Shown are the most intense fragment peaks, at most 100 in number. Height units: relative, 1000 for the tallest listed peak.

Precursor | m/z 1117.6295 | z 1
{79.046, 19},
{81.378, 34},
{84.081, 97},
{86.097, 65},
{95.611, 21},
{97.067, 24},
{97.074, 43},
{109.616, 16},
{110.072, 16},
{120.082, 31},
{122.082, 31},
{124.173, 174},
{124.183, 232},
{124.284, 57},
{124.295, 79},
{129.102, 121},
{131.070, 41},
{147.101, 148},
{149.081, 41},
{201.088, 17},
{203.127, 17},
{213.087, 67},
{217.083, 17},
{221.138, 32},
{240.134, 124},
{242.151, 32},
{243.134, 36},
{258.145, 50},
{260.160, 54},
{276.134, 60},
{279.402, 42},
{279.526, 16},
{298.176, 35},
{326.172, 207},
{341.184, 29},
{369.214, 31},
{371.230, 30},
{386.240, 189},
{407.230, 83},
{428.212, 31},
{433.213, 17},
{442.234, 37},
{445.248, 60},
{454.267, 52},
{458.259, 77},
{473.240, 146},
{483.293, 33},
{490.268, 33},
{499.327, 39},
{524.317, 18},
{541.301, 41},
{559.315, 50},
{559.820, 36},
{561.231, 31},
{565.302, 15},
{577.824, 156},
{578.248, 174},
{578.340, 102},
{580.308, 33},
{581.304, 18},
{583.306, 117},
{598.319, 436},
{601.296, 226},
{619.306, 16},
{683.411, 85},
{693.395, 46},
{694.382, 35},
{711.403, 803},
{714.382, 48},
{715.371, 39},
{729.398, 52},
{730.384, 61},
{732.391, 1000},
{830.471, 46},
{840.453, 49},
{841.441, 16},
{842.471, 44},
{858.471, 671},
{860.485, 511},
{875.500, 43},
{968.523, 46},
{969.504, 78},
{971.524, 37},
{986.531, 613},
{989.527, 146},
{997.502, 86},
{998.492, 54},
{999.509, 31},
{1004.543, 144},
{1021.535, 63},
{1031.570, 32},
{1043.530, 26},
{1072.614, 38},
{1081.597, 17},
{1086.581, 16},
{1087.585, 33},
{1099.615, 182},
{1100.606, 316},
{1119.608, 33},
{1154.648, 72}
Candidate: KEKPDIFQL (almost certain)
Mods: none | Chemical formula: C52H84N12O15 | Matched intensity: 67% | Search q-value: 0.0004 | Protein match: WD repeat-containing protein 75 (WDR75, Q8IWA0) | Protein's organism: Homo sapiens | Residues whose order the peaks leave open: none
Matched peaks: imm(K-NH3) (84.081) | imm(L/I) (86.097) | imm(F) (120.082) | PD internal (213.087) | y_2-H2O (242.151) | b_2 (258.145) | y_2 (260.160) | FQ internal (276.134) | PDI internal (326.172) | KPD internal (341.184) | b_3 (386.240) | y_3 (407.230) | KPDI internal (454.267) | PDIF internal (473.240) | b_4 (483.293) | b_5-H2O (580.308) | b_5 (598.319) | PDIFQ internal (601.296) | a_6 (683.411) | b_6-H2O (693.395) | b_6-NH3 (694.382) | b_6 (711.403) | y_6-H2O (714.382) | y_6-NH3 (715.371) | y_6 (732.391) | a_7 (830.471) | b_7-H2O (840.453) | b_7-NH3 (841.441) | y_7-H2O (842.471) | b_7 (858.471) | y_7 (860.485) | b_8-H2O (968.523) | b_8-NH3 (969.504) | y_8-H2O (971.524) | b_8 (986.531) | y_8 (989.527) | precursor-H2O (1099.615) | precursor-NH3 (1100.606)

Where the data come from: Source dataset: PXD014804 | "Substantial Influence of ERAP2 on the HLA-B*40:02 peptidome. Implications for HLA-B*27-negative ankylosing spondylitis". The sample material stems from Homo sapiens. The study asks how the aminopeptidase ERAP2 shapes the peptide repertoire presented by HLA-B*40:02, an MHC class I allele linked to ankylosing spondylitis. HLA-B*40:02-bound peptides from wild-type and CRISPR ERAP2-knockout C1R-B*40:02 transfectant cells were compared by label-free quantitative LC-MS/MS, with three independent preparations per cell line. The sample: strain: HMy2.C1R transfected with HLA-B*40:02; material: B lymphoblastoid cells; extract: HLA class I-bound peptides (W6/32 immunoaffinity, acid elution). The peptides were measured without protease digestion. Acquisition details: instrument Q Exactive, fragmentation HCD.